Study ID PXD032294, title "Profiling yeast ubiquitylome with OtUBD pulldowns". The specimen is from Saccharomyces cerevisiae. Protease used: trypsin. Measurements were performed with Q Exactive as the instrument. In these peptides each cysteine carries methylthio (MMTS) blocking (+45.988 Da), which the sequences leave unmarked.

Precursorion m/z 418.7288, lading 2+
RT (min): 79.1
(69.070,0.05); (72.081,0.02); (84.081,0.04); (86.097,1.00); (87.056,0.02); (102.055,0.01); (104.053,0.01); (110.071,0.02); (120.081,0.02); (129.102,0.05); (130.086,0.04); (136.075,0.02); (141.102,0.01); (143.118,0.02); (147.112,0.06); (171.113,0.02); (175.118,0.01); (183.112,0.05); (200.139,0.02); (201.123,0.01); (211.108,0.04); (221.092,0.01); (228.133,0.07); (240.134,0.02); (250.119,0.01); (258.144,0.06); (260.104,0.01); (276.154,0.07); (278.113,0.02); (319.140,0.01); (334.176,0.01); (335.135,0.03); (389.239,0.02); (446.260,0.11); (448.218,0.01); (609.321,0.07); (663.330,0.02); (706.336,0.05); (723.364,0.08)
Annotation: {"147.112": "y1 +K", "389.239": "y3 +EL", "446.260": "y4 +G", "609.321": "y5 +Y", "723.364": "y6 +N", "228.133": "b2 +IN", "448.218": "b4 +YG", "129.102": "y1-H2O", "130.086": "y1-NH3", "706.336": "y6-NH3", "211.108": "b2-NH3", "200.139": "a2", "221.092": "YG internal", "250.119": "NY-CO internal", "278.113": "NY internal", "335.135": "NYG internal", "84.081": "immonium K-NH3", "86.097": "immonium L/I", "87.056": "immonium N", "102.055": "immonium E", "136.075": "immonium Y"}
What it could be:
  INYGELK (0.65)
  IYNGELK (0.10)
Two adjacent residues could be the other way round.
Neutral mass: 835.443 Da